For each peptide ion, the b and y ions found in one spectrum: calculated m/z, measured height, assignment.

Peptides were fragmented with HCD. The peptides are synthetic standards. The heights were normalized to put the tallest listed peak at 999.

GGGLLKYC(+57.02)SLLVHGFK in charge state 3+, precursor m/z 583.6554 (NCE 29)
115.050	110	b2
147.113	729	y1
176.105	240	y3++
285.156	180	b4
294.181	130	y2
350.711	230	y6++
351.203	360	y3
398.240	190	b5
407.253	170	y7++
468.734	150	b9++
488.262	500	y4
587.330	859	y5
612.316	220	y10++
676.363	709	y11++
699.882	100	b13++
700.414	999	y6
728.392	170	b14++
732.905	869	y12++
801.927	140	b15++
813.498	270	y7
817.958	410	y14++
849.429	130	b8
900.530	270	y8
936.461	490	b9
1049.545	360	b10
1223.624	110	y10
1261.697	100	b12

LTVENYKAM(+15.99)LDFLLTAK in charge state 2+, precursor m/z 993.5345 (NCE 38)
147.113	829	y1
215.139	959	b2
218.150	699	y2
319.198	999	y3
432.282	490	y4
443.250	170	b4
545.366	170	y5
557.293	90	b5
590.308	120	b10++
647.821	120	b11++
692.434	300	y6
720.356	190	b6
721.355	80	b12++
807.461	160	y7
919.488	170	b8
1067.581	90	y9
1138.618	100	y10

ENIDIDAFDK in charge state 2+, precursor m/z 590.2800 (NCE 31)
147.113	100	y1
244.093	440	b2
262.140	260	y2
357.177	20	b3
409.208	240	y3
468.737	50	y8++
472.204	20	b4
480.245	340	y4
595.272	659	y5
708.356	519	y6
823.383	999	y7
936.467	320	y8
1050.510	20	y9

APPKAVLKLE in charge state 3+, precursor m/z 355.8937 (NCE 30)
148.060	410	y1
169.097	350	b2
197.626	30	b4++
251.665	30	y4++
261.145	509	y2
301.200	10	y5++
389.239	569	y3
394.245	120	b4
400.766	360	y7++
449.292	999	y8++
497.818	490	y9++
502.324	460	y4
601.392	150	y5
672.429	460	y6
800.524	210	y7
897.577	60	y8

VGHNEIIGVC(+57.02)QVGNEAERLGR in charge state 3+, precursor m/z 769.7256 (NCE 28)
175.119	64	y1
251.166	32	y4++
294.156	387	b3
408.199	129	b4
537.242	226	b5
650.326	226	b6
694.839	161	y12++
744.373	64	y13++
763.410	97	b7
772.884	709	y14++
820.431	64	b8
829.426	774	y15++
885.968	548	y16++
950.489	451	y17++
1007.510	999	y18++
1076.040	32	y19++

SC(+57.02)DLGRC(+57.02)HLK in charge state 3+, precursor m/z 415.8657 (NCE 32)
147.113	460	y1
248.070	180	b2
260.197	290	y2
363.097	70	b3
385.708	240	y6++
397.256	50	y3
442.250	849	y7++
499.764	999	y8++
557.286	50	y4
579.779	639	y9++
770.409	170	y6
883.493	130	y7